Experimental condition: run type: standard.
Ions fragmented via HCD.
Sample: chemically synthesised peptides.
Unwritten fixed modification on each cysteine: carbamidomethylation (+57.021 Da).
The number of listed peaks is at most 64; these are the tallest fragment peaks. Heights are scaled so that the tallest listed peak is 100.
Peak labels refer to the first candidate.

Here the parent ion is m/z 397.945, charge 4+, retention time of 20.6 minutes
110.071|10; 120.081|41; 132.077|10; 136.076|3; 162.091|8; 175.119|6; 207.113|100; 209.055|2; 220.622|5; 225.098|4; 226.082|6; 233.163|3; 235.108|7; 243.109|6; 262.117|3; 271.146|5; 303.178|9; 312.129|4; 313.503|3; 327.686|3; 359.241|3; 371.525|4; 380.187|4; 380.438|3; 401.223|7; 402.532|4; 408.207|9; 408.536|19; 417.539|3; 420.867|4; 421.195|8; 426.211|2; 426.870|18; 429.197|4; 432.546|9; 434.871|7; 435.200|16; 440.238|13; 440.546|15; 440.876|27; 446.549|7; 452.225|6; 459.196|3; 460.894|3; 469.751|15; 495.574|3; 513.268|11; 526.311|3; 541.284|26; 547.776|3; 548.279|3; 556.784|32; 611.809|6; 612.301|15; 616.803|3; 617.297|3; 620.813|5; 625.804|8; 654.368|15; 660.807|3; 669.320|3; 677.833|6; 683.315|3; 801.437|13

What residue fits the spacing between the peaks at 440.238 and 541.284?
The interval measures 101.046 and matches threonine (T), residue mass 101.048.

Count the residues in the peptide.
Its length is 13 residues.

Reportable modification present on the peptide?
None to report.

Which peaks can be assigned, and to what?
175.119 is y1+, 303.178 is y2+, 440.238 is y3+, 220.622 is y3++, 541.284 is y4+, 271.146 is y4++, 654.368 is y5+, 327.686 is y5++, 801.437 is y6+, 401.223 is y6++, 469.751 is y7++, 313.503 is y7+++, 513.268 is y8++, 556.784 is y9++, 371.525 is y9+++, 620.813 is y10++, 677.833 is y11++, 452.225 is y11+++, 235.108 is b2+, 547.776 is y9-H2O++, 611.809 is y10-H2O++, 612.301 is y10-NH3++, 669.320 is y11-NH3++, 459.196 is b4-H2O+, 207.113 is a2+, 225.098 is internal-SH, 243.109 is internal-NQ, 262.117 is internal-FN, 312.129 is internal-SSH, 110.071 is imm H, 120.081 is imm F, 548.279 is y9-H2O++ 13C

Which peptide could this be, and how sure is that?
SFNQSSHFITHQR
Match confidence: 0.99

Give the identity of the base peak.
For m/z 207.113, the assignment is a2+: the first 2 residues (SF), charge 1+, minus CO.

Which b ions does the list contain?
b2.

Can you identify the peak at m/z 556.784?
m/z 556.784 is labelled y9++, which refers to the last 9 residues (SSHFITHQR), charge 2+.

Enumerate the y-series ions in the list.
y1, y2, y3, y4, y5, y6, y7, y8, y9, y10 and y11.